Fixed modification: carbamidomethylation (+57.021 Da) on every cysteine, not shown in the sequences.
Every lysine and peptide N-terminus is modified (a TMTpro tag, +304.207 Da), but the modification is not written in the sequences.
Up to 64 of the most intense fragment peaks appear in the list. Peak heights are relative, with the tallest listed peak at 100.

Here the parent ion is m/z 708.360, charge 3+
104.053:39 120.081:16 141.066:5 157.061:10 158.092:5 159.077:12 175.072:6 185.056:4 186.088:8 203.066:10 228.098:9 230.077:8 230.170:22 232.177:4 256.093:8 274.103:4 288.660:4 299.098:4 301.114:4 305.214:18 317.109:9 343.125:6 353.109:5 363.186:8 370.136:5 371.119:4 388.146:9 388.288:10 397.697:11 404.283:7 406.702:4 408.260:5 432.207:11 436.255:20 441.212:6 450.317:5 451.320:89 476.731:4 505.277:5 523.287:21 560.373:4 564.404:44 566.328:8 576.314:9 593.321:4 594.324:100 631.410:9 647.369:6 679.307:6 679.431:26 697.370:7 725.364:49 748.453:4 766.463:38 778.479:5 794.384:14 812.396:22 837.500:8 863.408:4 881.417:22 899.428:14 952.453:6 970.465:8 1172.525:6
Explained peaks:
451.320: y1 +K
564.404: y2 +L
679.431: y3 +D
766.463: y4 +S
837.500: y5 +A
436.255: b1 +M
523.287: b2 +S
594.324: b3 +A
725.364: b4 +M
812.396: b5 +S
899.428: b6 +S
970.465: b7 +A
1172.525: b9 +SD
748.453: y4-H2O
505.277: b2-H2O
576.314: b3-H2O
794.384: b5-H2O
881.417: b6-H2O
952.453: b7-H2O
408.260: a1
566.328: a3
697.370: a4
141.066: int. SA-H2O
157.061: int. SS-H2O
158.092: int. NA-CO
159.077: int. SA
175.072: int. SS
185.056: int. SD-H2O
186.088: int. NA
203.066: int. SD
230.077: int. DN
256.093: int. ASD-H2O
274.103: int. ASD
299.098: int. SDN-H2O
301.114: int. DNA
317.109: int. SDN
388.146: int. ASDN
104.053: imm. M
305.214: whole tag
Sequence: MSAMSSASDNASDLK
Est. probability: 99%
Other possibilities: none
Mods: only the fixed ones
Elemental formula: C74[13C]14H149N19[15N]4O32S2
Intensity explained: 79%
Bonds covered: 13 of 14
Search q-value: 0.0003
Residues whose order the peaks leave open: S8-D9

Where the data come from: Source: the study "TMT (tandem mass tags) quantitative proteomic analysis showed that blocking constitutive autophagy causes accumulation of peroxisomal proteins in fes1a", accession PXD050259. In terms of species, the sample is from Arabidopsis thaliana. The sample: material: seedlings; medium: MS solid medium. Protease used: trypsin. The peptide ions were fragmented by HCD; the mass spectrometer was Q Exactive HF.